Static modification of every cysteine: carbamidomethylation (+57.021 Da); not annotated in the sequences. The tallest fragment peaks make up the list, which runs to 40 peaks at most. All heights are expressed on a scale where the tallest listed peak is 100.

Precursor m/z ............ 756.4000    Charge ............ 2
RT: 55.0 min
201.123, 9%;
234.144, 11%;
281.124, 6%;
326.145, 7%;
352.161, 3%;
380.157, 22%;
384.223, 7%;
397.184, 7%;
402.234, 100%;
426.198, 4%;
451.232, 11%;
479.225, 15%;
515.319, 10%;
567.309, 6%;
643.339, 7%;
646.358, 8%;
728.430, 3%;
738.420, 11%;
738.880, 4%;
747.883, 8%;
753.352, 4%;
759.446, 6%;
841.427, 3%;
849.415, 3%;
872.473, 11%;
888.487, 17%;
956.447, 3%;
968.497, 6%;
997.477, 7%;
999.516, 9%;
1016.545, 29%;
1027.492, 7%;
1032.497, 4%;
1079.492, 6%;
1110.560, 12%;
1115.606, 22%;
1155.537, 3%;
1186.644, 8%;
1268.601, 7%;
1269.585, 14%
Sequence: GPGNAVQEIMIPASK
Probability: 0.99
Next best: -
Monoisotopic mass: 1510.7814 Da; Mass error: +2.7 ppm; Explained intensity: 71%; Bond coverage: 9 of 14; Protein's organism: Homo sapiens; Order not shown by the fragments: G1-N4, P12-A13, S14-K15
Peak assignments: 234.144: y2, 326.145: b4, 380.157: b5-NH3, 384.223: y4-H2O, 397.184: b5, 402.234: y4, 479.225: b6-NH3, 515.319: y5, 646.358: y6, 747.883: parent-NH3 2+, 753.352: b8, 759.446: y7, 849.415: b9-NH3, 888.487: y8, 997.477: b10, 999.516: y9-NH3, 1016.545: y9, 1110.560: b11, 1115.606: y10, 1186.644: y11

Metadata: In terms of species, the sample is from Homo sapiens. Recorded for this sample: material: exosomes (extracellular vesicles) from AML blasts; clinical group: acute myeloid leukemia; method: LC-MS/MS, Q Exactive. MS/MS fragmentation: HCD.